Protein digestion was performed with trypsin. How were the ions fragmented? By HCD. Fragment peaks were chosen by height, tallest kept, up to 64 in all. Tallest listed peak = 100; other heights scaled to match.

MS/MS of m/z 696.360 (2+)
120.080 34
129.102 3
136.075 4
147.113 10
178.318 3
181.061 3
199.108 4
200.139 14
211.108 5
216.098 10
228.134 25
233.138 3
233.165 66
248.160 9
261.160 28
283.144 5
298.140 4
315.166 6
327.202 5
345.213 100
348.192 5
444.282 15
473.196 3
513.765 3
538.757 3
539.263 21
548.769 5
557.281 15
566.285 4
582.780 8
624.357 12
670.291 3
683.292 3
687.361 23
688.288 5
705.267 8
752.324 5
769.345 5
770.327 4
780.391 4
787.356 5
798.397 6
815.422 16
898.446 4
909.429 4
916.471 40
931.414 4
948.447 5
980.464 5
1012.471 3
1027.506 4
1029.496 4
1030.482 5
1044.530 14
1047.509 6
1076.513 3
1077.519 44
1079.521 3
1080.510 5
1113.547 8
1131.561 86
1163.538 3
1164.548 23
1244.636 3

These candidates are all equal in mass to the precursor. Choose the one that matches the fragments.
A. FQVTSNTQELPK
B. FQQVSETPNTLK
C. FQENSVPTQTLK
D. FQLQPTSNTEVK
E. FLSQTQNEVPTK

E, sequence FLSQTQNEVPTK. Ion types: b and y; matched: 3 for A, 2 for B, 2 for C, 2 for D and 15 for E.

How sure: very high
Ion assignments: [(147.11, "y1"), (248.16, "y2"), (345.21, "y3"), (444.28, "y4"), (687.36, "y6"), (815.42, "y7"), (916.47, "y8"), (1044.53, "y9"), (1131.56, "y10"), (566.29, "y10^2"), (1244.64, "y11"), (261.16, "b2"), (348.19, "b3"), (948.45, "b8"), (1047.51, "b9"), (129.10, "y1-18"), (327.20, "y3-18"), (798.40, "y7-17"), (1027.51, "y9-17"), (513.77, "y9-18^2"), (1113.55, "y10-18"), (557.28, "y10-18^2"), (931.41, "b8-17"), (1029.50, "b9-18"), (1030.48, "b9-17"), (233.17, "a2"), (199.11, "int PT"), (216.10, "int SQ"), (473.20, "int TQNE"), (120.08, "imm(F)")]